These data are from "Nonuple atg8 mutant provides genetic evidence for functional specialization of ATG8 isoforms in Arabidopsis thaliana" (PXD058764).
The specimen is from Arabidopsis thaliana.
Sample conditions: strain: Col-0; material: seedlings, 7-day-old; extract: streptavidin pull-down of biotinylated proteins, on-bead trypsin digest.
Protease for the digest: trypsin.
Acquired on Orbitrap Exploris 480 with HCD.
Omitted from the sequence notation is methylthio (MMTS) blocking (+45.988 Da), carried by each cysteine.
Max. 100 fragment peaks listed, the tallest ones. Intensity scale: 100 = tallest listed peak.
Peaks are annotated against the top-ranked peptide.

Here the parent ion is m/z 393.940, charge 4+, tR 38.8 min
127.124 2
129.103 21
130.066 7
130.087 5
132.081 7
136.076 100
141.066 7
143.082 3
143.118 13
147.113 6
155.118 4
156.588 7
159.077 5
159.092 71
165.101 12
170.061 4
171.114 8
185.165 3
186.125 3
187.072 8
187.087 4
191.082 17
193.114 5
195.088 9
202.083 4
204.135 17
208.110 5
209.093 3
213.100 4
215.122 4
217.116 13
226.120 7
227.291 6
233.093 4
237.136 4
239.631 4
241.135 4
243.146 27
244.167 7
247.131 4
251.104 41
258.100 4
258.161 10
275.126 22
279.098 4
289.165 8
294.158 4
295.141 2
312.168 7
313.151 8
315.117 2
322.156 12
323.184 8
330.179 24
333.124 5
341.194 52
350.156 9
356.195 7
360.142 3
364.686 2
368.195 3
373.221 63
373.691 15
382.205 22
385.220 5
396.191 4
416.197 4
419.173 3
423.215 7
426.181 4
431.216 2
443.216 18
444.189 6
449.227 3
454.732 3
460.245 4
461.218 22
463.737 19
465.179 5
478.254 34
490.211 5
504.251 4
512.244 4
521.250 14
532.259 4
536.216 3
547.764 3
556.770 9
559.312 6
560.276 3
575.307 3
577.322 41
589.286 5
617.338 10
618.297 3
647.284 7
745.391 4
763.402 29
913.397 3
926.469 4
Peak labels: y1 +K = 147.113 | y2 +G = 204.135 | y3 +H = 341.194 | y4 +H = 478.254 | y4++ = 239.631 | y5 +V = 577.322 | y5++ = 289.165 | y5+++ = 193.114 | y6 +W = 763.402 | y6++ = 382.205 | y7 +Y = 926.469 | y7++ = 463.737 | y8++ +D = 521.250 | y9++ +A = 556.770 | b2 +KN = 243.146 | b3 +S = 330.179 | b4 +M = 461.218 | b5 +A = 532.259 | b6 +D = 647.284 | y1-H2O = 129.103 | y1-NH3 = 130.087 | y2-H2O = 186.125 | y3-H2O = 323.184 | y4-H2O = 460.245 | y6-NH3++ = 373.691 | y8-H2O++ = 512.244 | y9-H2O++ = 547.764 | b2-NH3 = 226.120 | b3-H2O = 312.168 | b3-NH3 = 313.151 | b3-H2O++ = 156.588 | b4-NH3 = 444.189 | internal AD-CO = 159.077 | internal AD = 187.072 | internal HG = 195.088 | internal NS = 202.083 | internal VH = 237.136 | internal HH-CO = 247.131 | internal DY-CO = 251.104 | internal HH = 275.126 | internal DY = 279.098 | internal NSM = 333.124 | internal WVH = 423.215 | internal VHHG = 431.216 | internal DYW = 465.179 | internal ADYW = 536.216 | internal WVHH = 560.276 | immonium Y = 136.076 | immonium W = 159.092
Peptide call: KNSMADYWVHHGK
Estimated probability: 99%
Modifications: none; Monoisotopic mass: 1571.7303 Da; Cleavages seen: 11 of 12; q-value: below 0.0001; Precursor neutral mass: 1571.731 Da